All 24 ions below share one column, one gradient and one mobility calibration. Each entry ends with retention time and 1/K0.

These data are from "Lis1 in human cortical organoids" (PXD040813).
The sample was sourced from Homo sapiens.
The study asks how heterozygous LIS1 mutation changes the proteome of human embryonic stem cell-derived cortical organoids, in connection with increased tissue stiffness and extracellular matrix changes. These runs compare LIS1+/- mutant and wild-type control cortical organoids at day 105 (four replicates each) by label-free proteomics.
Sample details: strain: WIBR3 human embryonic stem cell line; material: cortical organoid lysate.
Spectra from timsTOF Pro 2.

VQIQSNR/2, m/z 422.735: 4.5 min, 1/K0 0.740
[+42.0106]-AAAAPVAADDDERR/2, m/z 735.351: 22.4 min, 1/K0 1.008
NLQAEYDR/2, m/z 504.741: 13.8 min, 1/K0 0.822
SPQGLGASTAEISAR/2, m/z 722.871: 30.9 min, 1/K0 0.967
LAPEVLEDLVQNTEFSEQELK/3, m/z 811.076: 86.0 min, 1/K0 0.945
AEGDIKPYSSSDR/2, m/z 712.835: 11.3 min, 1/K0 0.915
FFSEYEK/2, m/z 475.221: 26.4 min, 1/K0 0.793
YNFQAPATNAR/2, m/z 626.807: 27.8 min, 1/K0 0.901
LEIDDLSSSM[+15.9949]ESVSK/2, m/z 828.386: 43.8 min, 1/K0 1.007
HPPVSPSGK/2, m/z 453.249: 3.6 min, 1/K0 0.778
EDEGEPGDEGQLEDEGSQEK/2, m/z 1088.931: 25.2 min, 1/K0 1.096
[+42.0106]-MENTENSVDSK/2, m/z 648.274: 23.7 min, 1/K0 0.947
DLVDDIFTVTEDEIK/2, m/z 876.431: 97.0 min, 1/K0 1.037
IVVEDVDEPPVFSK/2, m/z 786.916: 55.6 min, 1/K0 0.988
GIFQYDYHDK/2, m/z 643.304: 33.2 min, 1/K0 0.909
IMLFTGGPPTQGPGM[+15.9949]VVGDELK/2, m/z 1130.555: 68.1 min, 1/K0 1.220
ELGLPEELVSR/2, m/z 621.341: 56.7 min, 1/K0 0.890
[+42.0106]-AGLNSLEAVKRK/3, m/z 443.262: 30.8 min, 1/K0 0.709
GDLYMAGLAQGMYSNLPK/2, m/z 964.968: 71.2 min, 1/K0 1.122
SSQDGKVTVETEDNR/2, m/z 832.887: 9.3 min, 1/K0 0.980
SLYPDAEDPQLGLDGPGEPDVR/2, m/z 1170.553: 60.4 min, 1/K0 1.187
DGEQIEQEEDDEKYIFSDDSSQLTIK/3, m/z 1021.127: 61.6 min, 1/K0 0.986
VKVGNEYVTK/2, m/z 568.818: 12.6 min, 1/K0 0.862
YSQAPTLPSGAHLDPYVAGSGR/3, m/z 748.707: 48.9 min, 1/K0 0.892